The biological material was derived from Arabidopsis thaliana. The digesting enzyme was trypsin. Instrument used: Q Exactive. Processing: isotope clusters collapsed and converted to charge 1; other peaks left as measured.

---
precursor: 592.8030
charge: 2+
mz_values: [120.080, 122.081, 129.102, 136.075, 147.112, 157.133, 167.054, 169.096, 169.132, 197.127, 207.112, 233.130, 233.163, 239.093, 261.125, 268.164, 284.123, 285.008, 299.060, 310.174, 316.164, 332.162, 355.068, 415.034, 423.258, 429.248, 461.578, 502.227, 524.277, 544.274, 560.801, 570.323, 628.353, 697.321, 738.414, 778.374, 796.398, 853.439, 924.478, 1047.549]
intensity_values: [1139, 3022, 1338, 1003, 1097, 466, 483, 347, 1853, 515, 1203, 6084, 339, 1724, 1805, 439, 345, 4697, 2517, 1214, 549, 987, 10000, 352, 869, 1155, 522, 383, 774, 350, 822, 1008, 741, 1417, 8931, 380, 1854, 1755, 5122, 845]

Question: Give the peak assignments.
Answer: 147.112: y1, 310.174: y2, 423.258: y3, 570.323: y4, 738.414: y6, 853.439: y7, 924.478: y8, 261.125: b2, 332.162: b3, 129.102: y1-H2O, 197.127: b2-CH4SO, 268.164: b3-CH4SO, 233.130: a2, 560.801: parent-CH4SO++, 169.096: internal-PA, 284.123: internal-ADP, 316.164: internal-PAF, 429.248: internal-PAFL, 120.080: immonium F, 136.075: immonium Y

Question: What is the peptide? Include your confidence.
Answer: M[Oxidation]LADPAFLYK, near certain